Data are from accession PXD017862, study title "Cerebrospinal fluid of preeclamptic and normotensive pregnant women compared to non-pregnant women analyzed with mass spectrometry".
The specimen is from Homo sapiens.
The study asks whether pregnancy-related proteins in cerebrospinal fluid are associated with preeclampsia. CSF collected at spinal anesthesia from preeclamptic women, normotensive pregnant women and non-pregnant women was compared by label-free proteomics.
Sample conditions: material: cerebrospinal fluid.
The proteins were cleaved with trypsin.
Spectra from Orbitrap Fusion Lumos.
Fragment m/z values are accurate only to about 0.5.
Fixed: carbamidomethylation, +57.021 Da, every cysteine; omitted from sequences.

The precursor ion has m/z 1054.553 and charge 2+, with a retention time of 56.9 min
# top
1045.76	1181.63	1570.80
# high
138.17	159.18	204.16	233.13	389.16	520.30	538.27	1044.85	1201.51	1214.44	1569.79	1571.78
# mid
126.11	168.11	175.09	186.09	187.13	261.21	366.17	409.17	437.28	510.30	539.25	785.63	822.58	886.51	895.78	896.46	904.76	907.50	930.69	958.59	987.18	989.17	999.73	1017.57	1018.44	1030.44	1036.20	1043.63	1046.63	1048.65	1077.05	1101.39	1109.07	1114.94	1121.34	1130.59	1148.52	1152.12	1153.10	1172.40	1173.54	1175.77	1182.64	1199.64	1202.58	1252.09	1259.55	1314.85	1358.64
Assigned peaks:
m/z 204.16: y2 +GK
m/z 261.21: y3 +G
m/z 389.16: y4 +Q
m/z 1048.65: y9
m/z 1570.80: y15
m/z 437.28: b4
m/z 538.27: b5 +T
m/z 233.13: b2-H2O
m/z 520.30: b5-H2O
m/z 409.17: a4
m/z 510.30: a5
m/z 1045.76: precursor-H2O++
m/z 159.18: imm. W
m/z 539.25: b5 isotope
m/z 1571.78: y15 isotope
Sequences that fit:
#1 SYSVTLTGPGPWGFRLQGGK - likely